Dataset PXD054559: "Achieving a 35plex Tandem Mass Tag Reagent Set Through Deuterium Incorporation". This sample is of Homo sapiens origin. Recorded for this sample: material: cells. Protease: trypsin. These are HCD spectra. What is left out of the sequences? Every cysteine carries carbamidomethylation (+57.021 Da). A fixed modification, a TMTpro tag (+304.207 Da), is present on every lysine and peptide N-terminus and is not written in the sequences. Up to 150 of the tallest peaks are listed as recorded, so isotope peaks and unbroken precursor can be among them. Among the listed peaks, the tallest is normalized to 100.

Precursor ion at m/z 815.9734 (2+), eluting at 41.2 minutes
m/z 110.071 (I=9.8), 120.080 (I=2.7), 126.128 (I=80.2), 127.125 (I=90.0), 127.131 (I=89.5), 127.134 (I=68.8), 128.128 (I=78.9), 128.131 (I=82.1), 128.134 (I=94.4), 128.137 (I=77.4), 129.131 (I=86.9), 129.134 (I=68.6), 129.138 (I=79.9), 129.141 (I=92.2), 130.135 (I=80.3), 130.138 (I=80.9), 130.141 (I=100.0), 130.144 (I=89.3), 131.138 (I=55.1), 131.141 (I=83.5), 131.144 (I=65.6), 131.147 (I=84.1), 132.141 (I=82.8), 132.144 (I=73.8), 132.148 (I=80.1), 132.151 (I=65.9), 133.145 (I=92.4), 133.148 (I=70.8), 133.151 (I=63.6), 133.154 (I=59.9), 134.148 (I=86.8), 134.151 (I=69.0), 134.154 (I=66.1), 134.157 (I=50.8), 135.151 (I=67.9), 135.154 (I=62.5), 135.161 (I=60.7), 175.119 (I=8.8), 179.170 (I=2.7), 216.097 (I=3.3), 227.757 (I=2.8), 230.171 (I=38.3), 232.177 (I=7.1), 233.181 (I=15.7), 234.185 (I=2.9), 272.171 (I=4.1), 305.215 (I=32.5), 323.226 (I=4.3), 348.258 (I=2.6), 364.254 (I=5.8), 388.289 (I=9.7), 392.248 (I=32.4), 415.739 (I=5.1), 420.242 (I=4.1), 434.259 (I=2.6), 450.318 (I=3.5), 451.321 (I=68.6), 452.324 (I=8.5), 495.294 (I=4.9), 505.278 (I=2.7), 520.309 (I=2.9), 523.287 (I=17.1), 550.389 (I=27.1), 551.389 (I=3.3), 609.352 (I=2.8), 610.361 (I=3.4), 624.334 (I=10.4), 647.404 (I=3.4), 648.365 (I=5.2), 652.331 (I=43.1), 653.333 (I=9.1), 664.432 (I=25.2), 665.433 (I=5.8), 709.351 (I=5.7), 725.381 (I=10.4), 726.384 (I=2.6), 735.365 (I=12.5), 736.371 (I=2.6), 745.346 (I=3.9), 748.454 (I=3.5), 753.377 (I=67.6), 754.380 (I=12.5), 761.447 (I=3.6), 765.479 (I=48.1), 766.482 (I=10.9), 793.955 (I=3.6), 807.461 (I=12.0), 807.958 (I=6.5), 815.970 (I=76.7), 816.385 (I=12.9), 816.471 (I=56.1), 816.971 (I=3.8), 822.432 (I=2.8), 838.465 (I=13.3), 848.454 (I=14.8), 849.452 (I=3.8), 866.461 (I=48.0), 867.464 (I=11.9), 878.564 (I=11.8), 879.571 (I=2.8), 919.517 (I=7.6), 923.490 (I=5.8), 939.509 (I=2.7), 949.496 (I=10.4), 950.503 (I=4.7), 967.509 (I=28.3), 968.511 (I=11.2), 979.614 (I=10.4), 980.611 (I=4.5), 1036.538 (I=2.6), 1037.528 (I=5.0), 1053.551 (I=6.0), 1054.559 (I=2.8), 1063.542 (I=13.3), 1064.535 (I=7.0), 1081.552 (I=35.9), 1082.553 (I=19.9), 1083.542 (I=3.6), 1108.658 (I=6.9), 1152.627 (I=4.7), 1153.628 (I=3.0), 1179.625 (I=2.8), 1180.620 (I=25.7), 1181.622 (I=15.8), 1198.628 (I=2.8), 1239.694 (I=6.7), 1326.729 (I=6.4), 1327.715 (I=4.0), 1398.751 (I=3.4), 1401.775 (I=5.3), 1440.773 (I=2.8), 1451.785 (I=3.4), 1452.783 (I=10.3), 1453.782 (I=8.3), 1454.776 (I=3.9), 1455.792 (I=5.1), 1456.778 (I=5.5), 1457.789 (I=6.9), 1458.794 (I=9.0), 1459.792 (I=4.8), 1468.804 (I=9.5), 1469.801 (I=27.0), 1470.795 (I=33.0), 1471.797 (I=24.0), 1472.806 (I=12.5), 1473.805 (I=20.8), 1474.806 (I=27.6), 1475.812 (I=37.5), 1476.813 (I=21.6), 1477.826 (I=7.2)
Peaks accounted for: 130.141: reporter, 128.134: reporter, 133.145: reporter, 129.141: reporter, 127.125: reporter, 127.131: reporter, 130.144: reporter, 129.131: reporter, 134.148: reporter, 131.147: reporter, 131.141: reporter, 132.141: reporter, 128.131: reporter, 130.138: reporter, 130.135: reporter, 126.128: reporter, 132.148: reporter, 129.138: reporter, 128.128: reporter, 128.137: reporter, 815.970: prec++, 132.144: reporter, 133.148: reporter, 134.151: reporter, 127.134: reporter, 129.134: reporter, 451.321: y1, 135.151: reporter, 753.377: b4, 134.154: reporter, 132.151: reporter, 131.144: reporter, 133.151: reporter, 135.154: reporter, 135.161: reporter, 133.154: reporter, 816.471: prec++ isotope, 131.138: reporter, 134.157: reporter, 765.479: y4, 866.461: b5, 652.331: b3, 1081.552: b7, 305.215: cleaved tag, 392.248: b1, 967.509: b6, 550.389: y2, 1180.620: b8, 664.432: y3, 1082.553: b7 isotope, 523.287: b2, 1181.622: b8 isotope, 848.454: b5-H2O, 838.465: a5, 1063.542: b7-H2O, 754.380: b4 isotope, 735.365: b4-H2O, 807.461: prec-NH3++, 867.464: b5 isotope, 878.564: y5, 968.511: b6 isotope, 766.482: y4 isotope, 949.496: b6-H2O, 624.334: a3, 725.381: a4, 979.614: y6, 653.333: b3 isotope, 452.324: y1 isotope, 1108.658: y7, 1239.694: y8, 807.958: prec-NH3++ isotope, 1053.551: a7, 665.433: y3 isotope, 364.254: a1, 495.294: a2, 1152.627: a8, 950.503: b6-H2O isotope, 980.611: y6 isotope, 849.452: b5-H2O isotope, 816.971: prec++ 2nd isotope, 748.454: y4-NH3, 647.404: y3-NH3, 216.097: TN internal, 551.389: y2 isotope, 1153.628: a8 isotope, 879.571: y5 isotope, 1054.559: a7 isotope, 939.509: a6, 505.278: b2-H2O, 736.371: b4-H2O isotope, 726.384: a4 isotope
Peptide matches:
1. SMETITNVK - 99%
PTMs: only the fixed ones | Precursor mass error: +4.0 ppm | Matched intensity: 88% | Species: Homo sapiens | Order not shown by the fragments: none